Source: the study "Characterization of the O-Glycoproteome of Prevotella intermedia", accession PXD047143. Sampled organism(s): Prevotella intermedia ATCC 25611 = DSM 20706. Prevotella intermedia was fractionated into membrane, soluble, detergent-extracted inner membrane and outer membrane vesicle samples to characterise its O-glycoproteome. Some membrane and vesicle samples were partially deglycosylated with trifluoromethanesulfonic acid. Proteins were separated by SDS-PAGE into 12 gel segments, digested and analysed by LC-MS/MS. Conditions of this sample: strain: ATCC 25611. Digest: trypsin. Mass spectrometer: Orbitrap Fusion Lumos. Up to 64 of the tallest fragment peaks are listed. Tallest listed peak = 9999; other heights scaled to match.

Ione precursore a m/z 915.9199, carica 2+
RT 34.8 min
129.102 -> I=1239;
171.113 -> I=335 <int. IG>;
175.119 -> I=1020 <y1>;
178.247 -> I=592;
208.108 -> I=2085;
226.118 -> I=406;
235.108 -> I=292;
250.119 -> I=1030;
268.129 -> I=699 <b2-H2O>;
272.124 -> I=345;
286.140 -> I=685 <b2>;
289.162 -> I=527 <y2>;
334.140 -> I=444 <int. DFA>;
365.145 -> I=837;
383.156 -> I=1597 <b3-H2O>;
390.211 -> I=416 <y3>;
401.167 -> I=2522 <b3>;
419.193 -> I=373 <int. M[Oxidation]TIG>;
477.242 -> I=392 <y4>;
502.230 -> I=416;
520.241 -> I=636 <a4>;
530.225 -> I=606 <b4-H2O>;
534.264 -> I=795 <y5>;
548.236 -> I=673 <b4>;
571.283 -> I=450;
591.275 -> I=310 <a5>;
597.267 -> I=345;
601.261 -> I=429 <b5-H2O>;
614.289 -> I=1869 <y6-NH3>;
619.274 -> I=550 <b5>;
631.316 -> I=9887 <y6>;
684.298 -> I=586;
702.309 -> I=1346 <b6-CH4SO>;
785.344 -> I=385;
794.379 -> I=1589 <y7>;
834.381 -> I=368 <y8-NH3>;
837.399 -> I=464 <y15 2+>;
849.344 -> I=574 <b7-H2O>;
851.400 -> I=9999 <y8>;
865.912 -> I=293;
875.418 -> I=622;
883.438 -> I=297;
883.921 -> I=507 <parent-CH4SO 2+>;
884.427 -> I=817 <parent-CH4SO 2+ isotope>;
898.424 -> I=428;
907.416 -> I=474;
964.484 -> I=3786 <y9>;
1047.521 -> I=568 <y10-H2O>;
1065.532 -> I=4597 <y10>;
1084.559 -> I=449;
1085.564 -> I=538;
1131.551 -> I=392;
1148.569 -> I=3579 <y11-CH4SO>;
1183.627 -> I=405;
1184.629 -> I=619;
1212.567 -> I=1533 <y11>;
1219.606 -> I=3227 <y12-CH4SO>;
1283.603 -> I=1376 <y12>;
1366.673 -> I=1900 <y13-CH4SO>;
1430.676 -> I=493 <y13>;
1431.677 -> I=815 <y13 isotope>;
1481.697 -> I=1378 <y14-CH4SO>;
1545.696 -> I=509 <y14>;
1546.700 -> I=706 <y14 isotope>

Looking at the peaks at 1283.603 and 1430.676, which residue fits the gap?
The separation is 147.073, consistent with phenylalanine (F) at residue mass 147.068.

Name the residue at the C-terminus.
R, that is, arginine.

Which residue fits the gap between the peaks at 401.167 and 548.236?
Observed 147.069, residue mass 147.068, matched to phenylalanine (F).

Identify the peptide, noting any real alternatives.
[Acetyl]-DKDFAM[Oxidation]TIGYPGSTNR (highly likely)

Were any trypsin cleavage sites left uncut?
Missed cleavage count: 1; located after K2.

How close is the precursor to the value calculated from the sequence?
The theoretical value, m/z 915.9200, yields a relative error of -0.1 ppm.

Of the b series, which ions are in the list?
b2, b3, b4 and b5.